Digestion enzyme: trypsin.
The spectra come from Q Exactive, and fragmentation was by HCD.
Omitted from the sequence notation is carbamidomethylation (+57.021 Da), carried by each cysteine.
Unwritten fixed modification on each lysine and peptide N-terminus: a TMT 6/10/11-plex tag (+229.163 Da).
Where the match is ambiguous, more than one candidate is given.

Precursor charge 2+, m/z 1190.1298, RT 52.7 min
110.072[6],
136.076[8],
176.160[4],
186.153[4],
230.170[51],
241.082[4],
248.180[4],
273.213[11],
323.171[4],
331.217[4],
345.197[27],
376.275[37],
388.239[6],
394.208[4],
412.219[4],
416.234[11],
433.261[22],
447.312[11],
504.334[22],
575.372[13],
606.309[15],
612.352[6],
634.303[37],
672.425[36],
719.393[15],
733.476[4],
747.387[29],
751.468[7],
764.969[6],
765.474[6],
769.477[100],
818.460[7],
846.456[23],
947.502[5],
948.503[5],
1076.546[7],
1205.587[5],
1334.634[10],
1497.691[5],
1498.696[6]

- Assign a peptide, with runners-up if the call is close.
  DAW[+31.9898]LVTEEEYIPPAGAK
Chance of being right: 90%

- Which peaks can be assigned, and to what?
  immonium Y at 136.076 | tag ion at 230.170 | internal-PPAG at 323.171 | b1 at 345.197 | y1 at 376.275 | a2 at 388.239 | internal-PPAGA at 394.208 | b2 at 416.234 | y2 at 447.312 | y3 at 504.334 | y4 at 575.372 | a3 at 606.309 | b3 at 634.303 | y5 at 672.425 | a4 at 719.393 | b4 at 747.387 | y6 at 769.477 | a5 at 818.460 | b5 at 846.456 | b6 at 947.502 | b6 M+1 at 948.503 | b7 at 1076.546 | b8 at 1205.587 | b9 at 1334.634 | b10 at 1497.691 | b10 M+1 at 1498.696

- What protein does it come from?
  Proteasome adapter and scaffold protein ECM29 (Ecpas, Q6PDI5), residues 913 to 929.

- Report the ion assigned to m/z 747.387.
  The identity of the m/z 747.387 peak is b4: the first 4 residues (DAWL), charge 1+.

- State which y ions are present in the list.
  y1, y2, y3, y4, y5 and y6.

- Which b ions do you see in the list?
  b1, b2, b3, b4, b5, b6, b7, b8, b9 and b10.